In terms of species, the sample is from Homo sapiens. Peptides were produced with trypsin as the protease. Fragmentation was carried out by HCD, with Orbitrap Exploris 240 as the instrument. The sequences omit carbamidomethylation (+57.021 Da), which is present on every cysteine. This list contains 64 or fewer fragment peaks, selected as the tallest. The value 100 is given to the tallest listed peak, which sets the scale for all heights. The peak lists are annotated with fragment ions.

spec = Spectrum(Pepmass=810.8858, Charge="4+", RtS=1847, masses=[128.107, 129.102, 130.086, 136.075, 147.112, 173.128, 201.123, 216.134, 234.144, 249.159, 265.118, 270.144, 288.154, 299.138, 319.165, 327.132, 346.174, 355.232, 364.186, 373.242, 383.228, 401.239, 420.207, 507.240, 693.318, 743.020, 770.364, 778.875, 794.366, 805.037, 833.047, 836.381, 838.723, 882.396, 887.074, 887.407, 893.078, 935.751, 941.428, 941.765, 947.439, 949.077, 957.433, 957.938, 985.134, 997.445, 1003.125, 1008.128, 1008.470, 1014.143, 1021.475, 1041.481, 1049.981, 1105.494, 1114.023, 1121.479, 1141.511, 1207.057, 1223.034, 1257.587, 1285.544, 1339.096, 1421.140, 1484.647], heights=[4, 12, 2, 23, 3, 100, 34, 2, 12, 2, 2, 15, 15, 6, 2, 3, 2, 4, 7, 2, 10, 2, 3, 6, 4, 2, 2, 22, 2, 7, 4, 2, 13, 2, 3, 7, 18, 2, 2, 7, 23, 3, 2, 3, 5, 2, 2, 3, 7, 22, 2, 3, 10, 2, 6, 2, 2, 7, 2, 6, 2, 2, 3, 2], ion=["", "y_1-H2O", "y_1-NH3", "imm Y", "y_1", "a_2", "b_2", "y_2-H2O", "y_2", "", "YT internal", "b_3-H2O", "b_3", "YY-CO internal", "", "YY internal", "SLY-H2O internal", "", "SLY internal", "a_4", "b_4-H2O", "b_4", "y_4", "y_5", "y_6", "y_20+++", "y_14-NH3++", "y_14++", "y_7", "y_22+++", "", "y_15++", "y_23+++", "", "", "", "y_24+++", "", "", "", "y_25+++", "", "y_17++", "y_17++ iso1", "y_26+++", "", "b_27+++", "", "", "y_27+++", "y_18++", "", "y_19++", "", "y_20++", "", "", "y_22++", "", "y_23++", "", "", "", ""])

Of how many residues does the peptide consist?
29 residues long.

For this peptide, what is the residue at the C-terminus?
K, lysine.

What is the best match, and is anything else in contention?
SISLYYTGEKGQNQDYRGGKNSTWSGESK 0.99

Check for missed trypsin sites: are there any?
It contains 3, located after K10, R17 and K20.

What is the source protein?
Nucleolin (NCL, P19338), residues 458 to 486.